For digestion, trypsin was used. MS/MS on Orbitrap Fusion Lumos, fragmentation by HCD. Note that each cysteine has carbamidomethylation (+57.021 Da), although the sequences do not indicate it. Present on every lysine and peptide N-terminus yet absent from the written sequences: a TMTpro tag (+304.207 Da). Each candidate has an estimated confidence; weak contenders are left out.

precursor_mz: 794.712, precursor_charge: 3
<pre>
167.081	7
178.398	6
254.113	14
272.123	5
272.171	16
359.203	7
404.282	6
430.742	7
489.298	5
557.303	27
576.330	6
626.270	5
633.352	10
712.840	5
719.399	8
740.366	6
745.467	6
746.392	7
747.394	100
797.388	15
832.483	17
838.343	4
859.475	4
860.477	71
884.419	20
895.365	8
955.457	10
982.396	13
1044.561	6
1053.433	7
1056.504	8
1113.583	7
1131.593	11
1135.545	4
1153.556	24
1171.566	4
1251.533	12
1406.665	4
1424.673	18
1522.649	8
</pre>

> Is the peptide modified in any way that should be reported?
Yes, modified as follows: phosphorylation on S17.

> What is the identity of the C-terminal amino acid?
R, that is, arginine.

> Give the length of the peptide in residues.
It has 22 residues.

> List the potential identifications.
1. PSSGNIPSSPTASGGGS(ph)PTSPR - secure

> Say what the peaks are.
254.113 [int. PSS-H2O] | 272.123 [int. PSS] | 272.171 [y2] | 359.203 [y3] | 489.298 [b2] | 557.303 [y5] | 576.330 [b3] | 626.270 [y13^2+] | 633.352 [b4] | 712.840 [y16-H3PO4^2+] | 719.399 [a5] | 740.366 [y8-H3PO4] | 747.394 [b5] | 797.388 [y9-H3PO4] | 832.483 [a6] | 838.343 [y8] | 860.477 [b6] | 884.419 [y10-H3PO4] | 895.365 [y9] | 955.457 [y11-H3PO4] | 982.396 [y10] | 1044.561 [b8] | 1053.433 [y11] | 1056.504 [y12-H3PO4] | 1113.583 [b9-H2O] | 1131.593 [b9] | 1153.556 [y13-H3PO4] | 1251.533 [y13] | 1424.673 [y16-H3PO4] | 1522.649 [y16]

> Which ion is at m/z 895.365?
m/z 895.365 is labelled y9, which refers to the last 9 residues (GGGSPTSPR), charge 1+.

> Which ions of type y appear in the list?
y2, y3, y5, y8, y9, y10, y11, y13 and y16.